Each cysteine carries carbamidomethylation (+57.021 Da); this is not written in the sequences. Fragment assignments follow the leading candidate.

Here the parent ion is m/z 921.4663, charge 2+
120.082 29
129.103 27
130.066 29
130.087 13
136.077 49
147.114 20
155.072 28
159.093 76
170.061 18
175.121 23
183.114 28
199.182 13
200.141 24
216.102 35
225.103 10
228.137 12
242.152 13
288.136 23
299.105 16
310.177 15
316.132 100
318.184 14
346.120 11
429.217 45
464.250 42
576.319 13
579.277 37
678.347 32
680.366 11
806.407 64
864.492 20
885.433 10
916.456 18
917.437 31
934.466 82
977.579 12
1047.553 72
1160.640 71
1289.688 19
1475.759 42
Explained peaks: y_1-H2O (129.103); y_1-NH3 (130.087); immonium Y (136.077); y_1 (147.114); y_2 (310.177); y_5 (680.366); y_7 (864.492); y_8 (977.579)
Hits:
- ETYNTQQLALEQLYK (90%)
Chemical formula: C82H128N20O28; Intensity explained: 13%; From protein: Intersectin-2 (ITSN2, Q9NZM3); Residues: 652-666; Species: Homo sapiens; Measured neutral mass: 1840.918 Da

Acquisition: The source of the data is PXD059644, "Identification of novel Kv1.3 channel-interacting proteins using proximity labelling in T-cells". Source organism: Homo sapiens. The sample: strain: Jurkat clone E6-1; material: cells; medium: RPMI-1640 with 10% FBS. Proteins were cut into peptides with trypsin. MS used: Q Exactive. Charge deconvolution was applied to those fragments whose charge was readable.